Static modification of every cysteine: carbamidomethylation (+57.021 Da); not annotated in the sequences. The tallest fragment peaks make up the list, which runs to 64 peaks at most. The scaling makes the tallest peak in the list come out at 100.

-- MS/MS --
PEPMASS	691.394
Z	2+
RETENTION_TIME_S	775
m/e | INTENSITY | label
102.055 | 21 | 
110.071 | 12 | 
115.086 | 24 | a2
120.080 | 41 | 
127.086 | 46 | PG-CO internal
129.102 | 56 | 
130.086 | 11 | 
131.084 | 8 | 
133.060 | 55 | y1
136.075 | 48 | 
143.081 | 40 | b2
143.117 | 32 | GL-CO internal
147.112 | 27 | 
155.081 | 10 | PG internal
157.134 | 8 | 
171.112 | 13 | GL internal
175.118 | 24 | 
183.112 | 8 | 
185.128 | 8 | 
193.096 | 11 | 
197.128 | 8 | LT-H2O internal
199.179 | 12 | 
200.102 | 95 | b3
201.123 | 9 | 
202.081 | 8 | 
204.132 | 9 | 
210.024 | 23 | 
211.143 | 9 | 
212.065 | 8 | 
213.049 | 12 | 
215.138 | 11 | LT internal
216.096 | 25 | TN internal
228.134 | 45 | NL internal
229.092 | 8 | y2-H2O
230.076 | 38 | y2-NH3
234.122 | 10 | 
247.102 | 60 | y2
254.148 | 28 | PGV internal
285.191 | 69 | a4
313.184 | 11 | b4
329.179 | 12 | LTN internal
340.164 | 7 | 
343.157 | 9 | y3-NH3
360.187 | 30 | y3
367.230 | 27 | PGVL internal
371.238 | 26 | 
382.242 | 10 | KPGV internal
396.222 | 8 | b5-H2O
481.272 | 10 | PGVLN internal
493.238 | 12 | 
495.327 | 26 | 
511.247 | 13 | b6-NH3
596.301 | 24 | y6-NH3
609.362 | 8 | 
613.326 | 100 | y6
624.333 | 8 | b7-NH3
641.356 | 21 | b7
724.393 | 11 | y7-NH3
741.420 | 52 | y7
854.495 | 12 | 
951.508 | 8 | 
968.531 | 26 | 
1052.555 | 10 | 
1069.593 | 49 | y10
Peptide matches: {"AAGLTNLKPGVLNN": 0.99}
Modifications: none | Formula: C60H104N18O19 | Theoretical neutral mass: 1380.7725 Da | Explained intensity: 66% | Bonds covered: 8 of 13 | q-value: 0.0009 | Organism: Dictyostelium discoideum | Neutral mass: 1380.773 Da | Cleavage: one end was not made by the enzyme | Stretches of unproven order: T5-L7, P9-V11

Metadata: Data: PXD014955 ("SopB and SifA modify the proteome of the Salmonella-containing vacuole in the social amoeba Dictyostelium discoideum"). The study covers Dictyostelium discoideum and Salmonella enterica subsp. enterica serovar Typhimurium str. 14028S. Digested with trypsin. Instrument: Q Exactive, HCD.